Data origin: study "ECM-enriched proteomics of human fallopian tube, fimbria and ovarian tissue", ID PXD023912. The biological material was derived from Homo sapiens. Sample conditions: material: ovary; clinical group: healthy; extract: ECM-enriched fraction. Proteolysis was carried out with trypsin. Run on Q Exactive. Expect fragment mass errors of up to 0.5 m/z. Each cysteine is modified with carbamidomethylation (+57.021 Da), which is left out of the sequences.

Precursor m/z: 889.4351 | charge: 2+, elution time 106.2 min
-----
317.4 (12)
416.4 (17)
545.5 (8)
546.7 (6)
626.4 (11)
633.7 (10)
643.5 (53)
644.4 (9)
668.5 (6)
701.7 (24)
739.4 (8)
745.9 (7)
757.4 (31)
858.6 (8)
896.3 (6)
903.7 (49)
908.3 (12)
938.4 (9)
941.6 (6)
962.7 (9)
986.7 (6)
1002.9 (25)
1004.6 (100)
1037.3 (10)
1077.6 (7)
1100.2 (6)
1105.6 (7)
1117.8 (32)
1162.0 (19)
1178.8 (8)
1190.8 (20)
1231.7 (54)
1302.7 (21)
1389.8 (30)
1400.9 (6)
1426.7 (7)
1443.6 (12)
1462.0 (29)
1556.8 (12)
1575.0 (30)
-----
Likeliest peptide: AMN[+0.9840]ASANITSDGVEVLGK, probability 95%
PTMs: deamidation on N3
Formula: C73H124N20O29S
Monoisotopic mass: 1776.8564 Da
Error: -0.4 ppm
Matched intensity: 75%
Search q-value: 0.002
Labelled peaks: 317.4 y3, 416.4 y4, 545.5 y5, 701.7 y7, 903.7 y9, 1004.6 y10, 1117.8 y11, 1231.7 y12, 1302.7 y13, 1389.8 y14, 962.7 b10, 1077.6 b11, 1462.0 b15, 1575.0 b16, 626.4 y6-H2O, 986.7 y10-H2O, 643.5 b7-H2O, 757.4 b8-NH3, 858.6 b9-NH3, 1443.6 b15-H2O, 1556.8 b16-H2O